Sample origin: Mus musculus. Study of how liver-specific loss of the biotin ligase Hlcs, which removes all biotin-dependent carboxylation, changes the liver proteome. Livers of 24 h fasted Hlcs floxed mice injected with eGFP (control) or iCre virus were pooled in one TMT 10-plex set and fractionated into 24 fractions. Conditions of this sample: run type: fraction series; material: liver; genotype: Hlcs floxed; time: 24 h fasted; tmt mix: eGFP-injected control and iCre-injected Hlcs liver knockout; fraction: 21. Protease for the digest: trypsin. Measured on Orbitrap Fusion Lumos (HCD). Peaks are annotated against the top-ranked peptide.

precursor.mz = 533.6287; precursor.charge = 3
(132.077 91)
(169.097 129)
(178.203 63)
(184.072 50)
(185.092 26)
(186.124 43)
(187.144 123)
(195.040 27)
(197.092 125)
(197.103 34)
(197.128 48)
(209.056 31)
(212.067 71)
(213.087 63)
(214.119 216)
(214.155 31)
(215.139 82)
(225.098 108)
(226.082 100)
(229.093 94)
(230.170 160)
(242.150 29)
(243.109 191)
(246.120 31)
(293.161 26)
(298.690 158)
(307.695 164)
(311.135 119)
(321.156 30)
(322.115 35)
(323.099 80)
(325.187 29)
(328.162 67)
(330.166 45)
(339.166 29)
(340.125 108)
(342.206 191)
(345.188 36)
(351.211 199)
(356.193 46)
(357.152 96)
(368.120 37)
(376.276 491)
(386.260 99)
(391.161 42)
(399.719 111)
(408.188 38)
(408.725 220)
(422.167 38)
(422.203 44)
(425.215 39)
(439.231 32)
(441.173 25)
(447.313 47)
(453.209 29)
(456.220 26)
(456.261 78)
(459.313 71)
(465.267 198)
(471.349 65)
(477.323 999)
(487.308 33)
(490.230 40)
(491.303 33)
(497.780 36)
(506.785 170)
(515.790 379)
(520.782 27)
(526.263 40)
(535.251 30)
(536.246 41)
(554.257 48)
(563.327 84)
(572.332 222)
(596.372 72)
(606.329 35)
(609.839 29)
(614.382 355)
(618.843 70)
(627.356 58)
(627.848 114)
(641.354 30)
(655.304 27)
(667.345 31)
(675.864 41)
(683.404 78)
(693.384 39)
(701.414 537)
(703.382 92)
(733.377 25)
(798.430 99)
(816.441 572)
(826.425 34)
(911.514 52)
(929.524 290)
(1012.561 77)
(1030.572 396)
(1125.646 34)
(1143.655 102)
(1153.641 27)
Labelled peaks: 376.276 = y1 +K(tmt) | 477.323 = y2 +T | 614.382 = y3 +H | 307.695 = y3^2+ | 701.414 = y4 +S | 351.211 = y4^2+ | 816.441 = y5 +D | 408.725 = y5^2+ | 929.524 = y6 +L | 465.267 = y6^2+ | 1030.572 = y7 +T | 515.790 = y7^2+ | 1143.655 = y8 +L | 572.332 = y8^2+ | 693.384 = y10^2+ +NQ | 214.119 = b2 +VN | 328.162 = b3 +N | 456.220 = b4 +Q | 459.313 = y2-H2O | 596.372 = y3-H2O | 298.690 = y3-H2O^2+ | 683.404 = y4-H2O | 342.206 = y4-H2O^2+ | 798.430 = y5-H2O | 399.719 = y5-H2O^2+ | 911.514 = y6-H2O | 456.261 = y6-H2O^2+ | 1012.561 = y7-H2O | 506.785 = y7-H2O^2+ | 1125.646 = y8-H2O | 563.327 = y8-H2O^2+ | 627.356 = y9-H2O^2+ | 627.848 = y9-NH3^2+ | 197.092 = b2-NH3 | 311.135 = b3-NH3 | 186.124 = a2 | 187.144 = int(LT-CO) | 197.103 = int(SH-CO) | 197.128 = int(LT-H2O) | 214.155 = int(QL-CO) | 215.139 = int(LT) | 225.098 = int(SH) | 229.093 = int(NN) | 242.150 = int(QL) | 243.109 = int(NQ) | 322.115 = int(DSH-H2O) | 330.166 = int(TLD) | 340.125 = int(DSH) | 356.193 = int(NQL) | 357.152 = int(NNQ) | 441.173 = int(DSHT) | 453.209 = int(LDSH) | 230.170 = tag ion
Candidate: VNNQLTLDSHTK(tmt)
Probability: 99%
Next best: -
Modifications: a TMT 6/10/11-plex tag on K12
Calculated monoisotopic mass: 1597.8627 Da
Precursor mass error: +1.0 ppm
Cleavages seen: 10 of 11
Protein's organism: Mus musculus
Neutral mass: 1597.864 Da
Order not shown by the fragments: V1-N2